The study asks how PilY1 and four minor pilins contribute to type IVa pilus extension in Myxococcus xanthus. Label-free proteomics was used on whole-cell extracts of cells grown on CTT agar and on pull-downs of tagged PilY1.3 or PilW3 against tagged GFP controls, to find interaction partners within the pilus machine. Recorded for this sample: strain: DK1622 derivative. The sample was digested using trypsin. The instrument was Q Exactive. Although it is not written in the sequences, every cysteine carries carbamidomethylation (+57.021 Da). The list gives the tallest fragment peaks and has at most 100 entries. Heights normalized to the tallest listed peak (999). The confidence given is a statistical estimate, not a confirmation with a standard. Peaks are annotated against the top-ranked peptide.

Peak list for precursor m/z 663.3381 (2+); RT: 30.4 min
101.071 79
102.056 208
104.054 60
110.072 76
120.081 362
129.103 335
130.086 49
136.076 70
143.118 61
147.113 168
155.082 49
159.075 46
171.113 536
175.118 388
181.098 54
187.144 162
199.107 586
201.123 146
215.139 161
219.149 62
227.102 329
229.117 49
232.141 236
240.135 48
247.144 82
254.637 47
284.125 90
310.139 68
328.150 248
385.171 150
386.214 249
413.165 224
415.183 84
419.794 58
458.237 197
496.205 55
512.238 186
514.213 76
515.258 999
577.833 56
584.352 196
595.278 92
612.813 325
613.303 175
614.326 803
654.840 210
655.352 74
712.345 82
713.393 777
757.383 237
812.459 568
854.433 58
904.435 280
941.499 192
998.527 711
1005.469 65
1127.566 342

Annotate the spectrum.
175.12 -> y1 +R; 232.14 -> y2 +G; 458.24 -> y4 +PE; 515.26 -> y5 +G; 614.33 -> y6 +V; 713.39 -> y7 +V; 812.46 -> y8 +V; 941.50 -> y9 +E; 998.53 -> y10 +G; 1127.57 -> y11 +E; 612.81 -> y12++ +P; 199.11 -> b2 +TP; 328.15 -> b3 +E; 385.17 -> b4 +G; 514.21 -> b5 +E; 712.35 -> b7 +VV; 181.10 -> b2-H2O; 310.14 -> b3-H2O; 496.21 -> b5-H2O; 595.28 -> b6-H2O; 171.11 -> a2; 155.08 -> internal GP; 201.12 -> internal EV-CO; 227.10 -> internal PE; 229.12 -> internal EV; 284.13 -> internal PEG; 413.17 -> internal PEGE; 415.18 -> internal EGEV; 512.24 -> internal PEGEV; 102.06 -> E immonium

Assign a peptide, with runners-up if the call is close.
TPEGEVVVGPEGR (very strong, 99%)

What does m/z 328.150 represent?
The peak at m/z 328.150 is assigned to b3, which represents the first 3 residues (TPE), charge 1+.